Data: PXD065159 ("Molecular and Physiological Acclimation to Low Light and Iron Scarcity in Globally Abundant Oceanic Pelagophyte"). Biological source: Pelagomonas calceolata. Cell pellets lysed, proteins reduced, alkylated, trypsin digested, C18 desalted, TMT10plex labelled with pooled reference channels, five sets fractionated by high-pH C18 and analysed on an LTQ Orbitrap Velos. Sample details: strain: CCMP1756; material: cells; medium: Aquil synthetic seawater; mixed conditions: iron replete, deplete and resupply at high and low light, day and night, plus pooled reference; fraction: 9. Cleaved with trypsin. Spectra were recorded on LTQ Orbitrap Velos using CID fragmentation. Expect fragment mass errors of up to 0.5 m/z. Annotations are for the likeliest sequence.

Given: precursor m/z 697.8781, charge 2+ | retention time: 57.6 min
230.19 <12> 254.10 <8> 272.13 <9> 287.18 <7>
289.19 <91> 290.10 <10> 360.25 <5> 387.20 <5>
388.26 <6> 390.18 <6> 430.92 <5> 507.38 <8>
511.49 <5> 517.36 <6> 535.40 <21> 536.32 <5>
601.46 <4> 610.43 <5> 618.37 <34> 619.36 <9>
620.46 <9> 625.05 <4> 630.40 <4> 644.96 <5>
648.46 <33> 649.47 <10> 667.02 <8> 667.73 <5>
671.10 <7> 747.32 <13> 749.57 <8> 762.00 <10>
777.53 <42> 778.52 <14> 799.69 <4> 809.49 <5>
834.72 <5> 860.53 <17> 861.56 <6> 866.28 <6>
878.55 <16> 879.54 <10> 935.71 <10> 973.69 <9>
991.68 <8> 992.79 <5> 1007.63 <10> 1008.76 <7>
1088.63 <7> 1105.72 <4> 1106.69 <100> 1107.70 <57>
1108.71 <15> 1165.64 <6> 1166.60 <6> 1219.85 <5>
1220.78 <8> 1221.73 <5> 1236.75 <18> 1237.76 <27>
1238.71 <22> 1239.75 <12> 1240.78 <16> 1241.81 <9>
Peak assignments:
- 289.19: y3 +GGR
- 618.37: y6 +TLD
- 747.32: y7 +E
- 860.53: y8 +L
- 430.92: y8^2
- 1007.63: y9 +F
- 287.18: b1 +[TMT6plex]-G
- 388.26: b2 +T
- 535.40: b3 +F
- 648.46: b4 +L
- 777.53: b5 +E
- 878.55: b6 +T
- 991.68: b7 +L
- 1106.69: b8 +D
- 1220.78: b10 +GG
- 272.13: y3-17
- 387.20: y4-17
- 601.46: y6-17
- 630.40: b4-18
- 973.69: b7-18
- 1088.63: b8-18
- 360.25: a2
- 507.38: a3
- 749.57: a5
- 536.32: b3 isotope
- 619.36: y6 isotope
- 649.47: b4 isotope
- 778.52: b5 isotope
- 879.54: b6 isotope
- 992.79: b7 isotope
- 1008.76: y9 isotope
- 1107.70: b8 isotope
- 1221.73: b10 isotope
Top hit: [TMT6plex]-GTFLETLDGGR, 0.99
Modifications: a TMT 6/10/11-plex tag on the N-terminus
Monoisotopic mass: 1393.7404 Da
Error: +0.9 ppm
Bond coverage: 9 of 10
Protein match: Photosynthesis system II assembly factor Ycf48/Hcf136-like domain-containing protein (PCAL00307_LOCUS17800, A0A7S4A3E8)
Residues: 95-105
Species: Pelagomonas calceolata
Neutral mass: 1393.742 Da
Order not fixed by the main ion series: none